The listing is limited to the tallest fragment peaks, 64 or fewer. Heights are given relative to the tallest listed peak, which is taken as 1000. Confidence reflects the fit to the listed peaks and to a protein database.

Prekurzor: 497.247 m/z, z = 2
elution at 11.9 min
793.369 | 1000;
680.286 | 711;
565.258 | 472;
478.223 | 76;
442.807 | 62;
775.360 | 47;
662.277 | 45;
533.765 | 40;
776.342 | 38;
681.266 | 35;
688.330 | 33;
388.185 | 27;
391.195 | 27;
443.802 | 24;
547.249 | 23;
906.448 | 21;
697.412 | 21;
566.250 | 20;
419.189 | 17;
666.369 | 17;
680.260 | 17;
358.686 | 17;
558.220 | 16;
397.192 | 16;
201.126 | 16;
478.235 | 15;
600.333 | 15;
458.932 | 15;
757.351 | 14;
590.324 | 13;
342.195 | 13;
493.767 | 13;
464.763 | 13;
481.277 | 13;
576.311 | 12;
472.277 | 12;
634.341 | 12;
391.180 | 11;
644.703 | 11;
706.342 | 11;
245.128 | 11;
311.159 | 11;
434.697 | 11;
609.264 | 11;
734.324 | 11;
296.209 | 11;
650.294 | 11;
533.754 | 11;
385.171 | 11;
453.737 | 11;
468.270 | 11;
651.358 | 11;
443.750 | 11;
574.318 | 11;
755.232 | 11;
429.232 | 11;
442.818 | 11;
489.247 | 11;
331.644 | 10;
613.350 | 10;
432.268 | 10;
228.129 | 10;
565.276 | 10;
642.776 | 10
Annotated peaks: y3 +ERS at 391.195, y4 +S at 478.223, y5 +S at 565.258, y6 +D at 680.286, y7 +L at 793.369, y7²⁺ at 397.192, y8 +I at 906.448, y8²⁺ at 453.737, b2 +SI at 201.126, b4 +LD at 429.232, y2-NH3 at 245.128, y5-H2O at 547.249, y6-H2O at 662.277, y6-H2O²⁺ at 331.644, y7-H2O at 775.360, y7-NH3 at 776.342, y7-H2O²⁺ at 388.185
Peptide candidates:
* SILDSSERS | 0.99
Formula: C39H68N12O18
Monoisotopic mass: 992.4775 Da
Share of listed intensity explained: 78%
Backbone bonds with an ion: 6 of 8
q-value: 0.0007
Residues whose order the peaks leave open: E7-S9

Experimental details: Sample: Mus musculus. Experimental condition: material: liver; extract: endogenous peptide extract. Peptides analyzed as is, no protease digest. MS instrument: timsTOF HT.